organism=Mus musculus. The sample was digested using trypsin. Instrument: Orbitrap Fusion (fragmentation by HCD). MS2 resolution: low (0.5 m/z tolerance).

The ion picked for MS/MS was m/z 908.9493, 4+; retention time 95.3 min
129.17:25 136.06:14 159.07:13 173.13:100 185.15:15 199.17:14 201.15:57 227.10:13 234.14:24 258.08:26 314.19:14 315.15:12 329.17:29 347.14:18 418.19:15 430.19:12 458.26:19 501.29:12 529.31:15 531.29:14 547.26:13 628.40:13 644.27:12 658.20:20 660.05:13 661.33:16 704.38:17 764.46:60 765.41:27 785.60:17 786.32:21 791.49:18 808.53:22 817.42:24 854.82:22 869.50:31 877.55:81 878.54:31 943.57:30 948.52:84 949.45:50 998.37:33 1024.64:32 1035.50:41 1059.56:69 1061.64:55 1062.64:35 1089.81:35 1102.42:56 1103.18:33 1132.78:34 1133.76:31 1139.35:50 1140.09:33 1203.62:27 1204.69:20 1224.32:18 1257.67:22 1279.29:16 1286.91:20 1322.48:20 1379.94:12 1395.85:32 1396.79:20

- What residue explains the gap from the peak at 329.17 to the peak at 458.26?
  The two peaks differ by 129.09; this matches glutamate (E), residue mass 129.04.

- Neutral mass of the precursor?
  3631.768 Da, calculated as (m/z − 1.00728) × 4.

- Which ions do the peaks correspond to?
  173.13 is a2, 948.52 is y9, 877.55 is y8, 1059.56 is y30^3, 764.46 is y7, 201.15 is b2, 1102.42 is y31^3, 1061.64 is y10, 949.45 is y9 13C, 1062.64 is y10 13C, 1132.78 is y11, 1395.85 is y26^2, 1024.64 is y20^2, 878.54 is y8 13C, 329.17 is b3, 1203.62 is y12, 765.41 is y7 13C, 129.17 is y1-H2O, 234.14 is y2, 1257.67 is y24^2 or y13-NH3, 1286.91 is b24^2, 1322.48 is y25^2, 1204.69 is y12 13C, 458.26 is b4, 347.14 is y3, 661.33 is y6, 418.19 is y4, 529.31 is b5, 531.29 is y10^2, 547.26 is y5, 644.27 is y6-NH3, 501.29 is a5

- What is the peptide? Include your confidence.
  SLQEANSIFEESLHLEQKGDCAAALALCNEAISK
Confidence in the match: 99%